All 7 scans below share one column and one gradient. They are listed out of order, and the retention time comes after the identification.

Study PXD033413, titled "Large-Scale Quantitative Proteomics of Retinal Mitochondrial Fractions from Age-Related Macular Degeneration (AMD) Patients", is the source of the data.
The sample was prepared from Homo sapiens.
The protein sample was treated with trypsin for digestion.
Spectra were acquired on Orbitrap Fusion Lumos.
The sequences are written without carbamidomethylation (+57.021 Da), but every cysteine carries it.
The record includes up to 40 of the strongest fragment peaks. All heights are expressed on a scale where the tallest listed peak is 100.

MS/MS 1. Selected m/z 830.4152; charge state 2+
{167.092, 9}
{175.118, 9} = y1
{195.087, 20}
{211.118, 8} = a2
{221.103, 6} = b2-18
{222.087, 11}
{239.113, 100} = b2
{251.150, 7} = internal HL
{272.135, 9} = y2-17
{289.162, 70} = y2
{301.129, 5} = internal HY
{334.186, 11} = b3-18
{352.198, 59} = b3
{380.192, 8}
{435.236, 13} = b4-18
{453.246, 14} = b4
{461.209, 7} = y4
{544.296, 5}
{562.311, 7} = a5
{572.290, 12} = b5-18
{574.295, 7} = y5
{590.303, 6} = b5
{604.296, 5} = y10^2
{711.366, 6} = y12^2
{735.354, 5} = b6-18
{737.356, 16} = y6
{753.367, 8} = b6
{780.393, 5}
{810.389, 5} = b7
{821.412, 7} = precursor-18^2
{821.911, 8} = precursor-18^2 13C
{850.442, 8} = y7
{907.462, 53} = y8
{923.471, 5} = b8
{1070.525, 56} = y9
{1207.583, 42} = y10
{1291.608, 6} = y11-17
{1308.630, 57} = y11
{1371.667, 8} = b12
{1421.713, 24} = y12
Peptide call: THLTHYGIYLGDNR, 0.99
Retention time: 40.1 min

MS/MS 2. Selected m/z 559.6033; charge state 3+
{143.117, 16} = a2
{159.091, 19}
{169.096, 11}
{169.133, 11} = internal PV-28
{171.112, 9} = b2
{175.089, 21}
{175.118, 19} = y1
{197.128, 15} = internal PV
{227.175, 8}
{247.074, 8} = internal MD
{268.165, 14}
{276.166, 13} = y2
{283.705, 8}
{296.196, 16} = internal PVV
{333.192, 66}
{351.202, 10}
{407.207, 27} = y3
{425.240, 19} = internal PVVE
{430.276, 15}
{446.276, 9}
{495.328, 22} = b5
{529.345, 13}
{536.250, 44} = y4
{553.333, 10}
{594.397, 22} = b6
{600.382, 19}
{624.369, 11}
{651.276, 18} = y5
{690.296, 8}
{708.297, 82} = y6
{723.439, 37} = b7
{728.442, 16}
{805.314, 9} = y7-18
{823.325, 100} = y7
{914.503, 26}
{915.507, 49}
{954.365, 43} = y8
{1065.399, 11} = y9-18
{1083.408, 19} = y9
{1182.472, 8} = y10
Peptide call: VAKPVVEMDGDEMTR, 0.99
Retention time: 40.5 min

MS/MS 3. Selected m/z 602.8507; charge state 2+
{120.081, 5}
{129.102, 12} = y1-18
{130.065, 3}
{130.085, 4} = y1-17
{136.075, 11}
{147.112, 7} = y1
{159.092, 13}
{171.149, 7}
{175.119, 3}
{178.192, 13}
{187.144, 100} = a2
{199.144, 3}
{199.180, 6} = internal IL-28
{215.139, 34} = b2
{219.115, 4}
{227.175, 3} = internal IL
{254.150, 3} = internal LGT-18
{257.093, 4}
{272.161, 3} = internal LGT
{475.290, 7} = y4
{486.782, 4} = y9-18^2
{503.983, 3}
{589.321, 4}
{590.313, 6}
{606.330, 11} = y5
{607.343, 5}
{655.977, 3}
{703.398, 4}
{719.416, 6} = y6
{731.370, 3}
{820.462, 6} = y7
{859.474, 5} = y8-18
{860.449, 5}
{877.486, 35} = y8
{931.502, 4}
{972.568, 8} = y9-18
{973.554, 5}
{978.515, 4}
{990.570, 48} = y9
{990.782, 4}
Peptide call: TILGTIMNTIK, 0.99
Retention time: 125.3 min

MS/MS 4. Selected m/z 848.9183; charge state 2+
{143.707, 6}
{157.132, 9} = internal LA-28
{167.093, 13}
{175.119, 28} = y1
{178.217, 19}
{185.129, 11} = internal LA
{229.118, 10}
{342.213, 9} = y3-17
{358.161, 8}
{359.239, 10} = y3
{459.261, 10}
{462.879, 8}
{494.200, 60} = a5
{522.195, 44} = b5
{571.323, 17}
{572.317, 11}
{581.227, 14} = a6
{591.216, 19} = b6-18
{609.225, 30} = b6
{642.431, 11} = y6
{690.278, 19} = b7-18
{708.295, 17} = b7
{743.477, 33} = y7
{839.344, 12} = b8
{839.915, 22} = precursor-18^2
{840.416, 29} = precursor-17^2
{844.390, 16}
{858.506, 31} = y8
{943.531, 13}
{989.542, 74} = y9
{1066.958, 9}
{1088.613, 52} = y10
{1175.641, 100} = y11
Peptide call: [Gln->pyro-Glu]-QSEGHSVMDTLAVALR, 0.99
Retention time: 115.5 min

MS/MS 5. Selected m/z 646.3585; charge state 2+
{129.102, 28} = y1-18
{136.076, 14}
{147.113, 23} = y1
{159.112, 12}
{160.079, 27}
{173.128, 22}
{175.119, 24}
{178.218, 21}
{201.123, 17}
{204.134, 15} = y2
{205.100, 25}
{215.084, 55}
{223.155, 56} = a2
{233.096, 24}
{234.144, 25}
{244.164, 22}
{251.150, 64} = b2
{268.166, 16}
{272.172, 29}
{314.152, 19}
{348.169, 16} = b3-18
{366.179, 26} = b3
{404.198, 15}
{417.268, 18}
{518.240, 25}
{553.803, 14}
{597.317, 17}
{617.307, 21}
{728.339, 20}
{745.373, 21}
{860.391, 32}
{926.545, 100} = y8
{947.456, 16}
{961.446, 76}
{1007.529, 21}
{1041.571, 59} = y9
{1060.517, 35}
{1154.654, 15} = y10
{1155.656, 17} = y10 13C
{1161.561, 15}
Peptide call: HLDPIRENLGK, 0.99
Probable co-eluting peptide: MTVTDQVNCPK, charge 2, m/z 646.80; its peaks: b2 (233.096) | y2 (244.164) | y3 (404.198) | y4 (518.240) | y5 (617.307) | y7 (860.391) | y8 (961.446) | y9 (1060.517) | y10 (1161.561)
Retention time: 29.9 min

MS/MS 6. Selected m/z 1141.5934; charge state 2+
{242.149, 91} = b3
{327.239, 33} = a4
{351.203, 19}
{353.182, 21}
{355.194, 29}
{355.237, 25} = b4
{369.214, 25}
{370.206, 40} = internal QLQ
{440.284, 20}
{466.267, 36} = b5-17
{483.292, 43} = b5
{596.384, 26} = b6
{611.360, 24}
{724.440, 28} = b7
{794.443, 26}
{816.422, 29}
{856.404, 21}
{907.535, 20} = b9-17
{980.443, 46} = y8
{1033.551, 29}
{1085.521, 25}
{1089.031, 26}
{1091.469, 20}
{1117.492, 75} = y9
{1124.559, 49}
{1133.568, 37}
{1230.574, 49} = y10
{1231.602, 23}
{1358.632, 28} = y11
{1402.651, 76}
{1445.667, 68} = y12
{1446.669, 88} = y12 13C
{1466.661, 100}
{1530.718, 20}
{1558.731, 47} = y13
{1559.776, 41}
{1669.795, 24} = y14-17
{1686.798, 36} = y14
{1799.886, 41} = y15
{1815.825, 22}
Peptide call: IGALQLQLSQLHEQCSSLEK, 0.99
Retention time: 81.8 min

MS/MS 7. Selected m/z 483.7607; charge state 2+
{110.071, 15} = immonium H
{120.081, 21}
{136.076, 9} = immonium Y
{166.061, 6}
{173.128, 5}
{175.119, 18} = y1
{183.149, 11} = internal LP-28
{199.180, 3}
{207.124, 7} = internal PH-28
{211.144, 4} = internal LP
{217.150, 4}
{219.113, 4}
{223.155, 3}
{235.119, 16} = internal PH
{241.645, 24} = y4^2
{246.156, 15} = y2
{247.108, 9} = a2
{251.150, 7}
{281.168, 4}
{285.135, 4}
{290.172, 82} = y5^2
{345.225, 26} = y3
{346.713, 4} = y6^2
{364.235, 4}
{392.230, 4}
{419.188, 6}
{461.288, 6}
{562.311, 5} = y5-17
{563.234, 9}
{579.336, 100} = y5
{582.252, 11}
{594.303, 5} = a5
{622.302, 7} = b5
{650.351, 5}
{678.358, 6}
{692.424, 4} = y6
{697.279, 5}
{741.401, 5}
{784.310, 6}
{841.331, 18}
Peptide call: [Gln->pyro-Glu]-QYLPHVAR, 0.99
Retention time: 51.0 min